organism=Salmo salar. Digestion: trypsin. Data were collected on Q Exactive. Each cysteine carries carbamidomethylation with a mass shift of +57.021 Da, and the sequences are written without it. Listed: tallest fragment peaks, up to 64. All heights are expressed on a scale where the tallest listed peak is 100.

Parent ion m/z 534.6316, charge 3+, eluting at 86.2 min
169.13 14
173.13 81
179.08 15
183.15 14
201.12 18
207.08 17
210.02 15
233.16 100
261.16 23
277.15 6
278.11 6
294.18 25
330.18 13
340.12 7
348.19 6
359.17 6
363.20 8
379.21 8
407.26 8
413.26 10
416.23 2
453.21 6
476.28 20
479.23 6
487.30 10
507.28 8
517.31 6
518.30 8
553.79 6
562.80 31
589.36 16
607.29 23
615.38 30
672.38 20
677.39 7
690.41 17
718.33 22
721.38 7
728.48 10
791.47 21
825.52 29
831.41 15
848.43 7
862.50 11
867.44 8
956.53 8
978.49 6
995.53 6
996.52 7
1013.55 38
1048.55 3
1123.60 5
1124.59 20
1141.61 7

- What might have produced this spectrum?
  FLSIQGGNLHQLFK 99%

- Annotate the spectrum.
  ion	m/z
a2	233.16
b2	261.16
y2-NH3	277.15
y2	294.18
b3-H2O	330.18
b3	348.19
internal-LHQ	379.21
y3	407.26
y9++	507.28
y4-NH3	518.30
y10-NH3++	562.80
y5	672.38
y8	956.53
y9-NH3	996.52
y9	1013.55
y10-NH3	1124.59
y10	1141.61

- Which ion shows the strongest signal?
  The peak at m/z 233.16 is a2: the first 2 residues (FL), charge 1+, minus CO.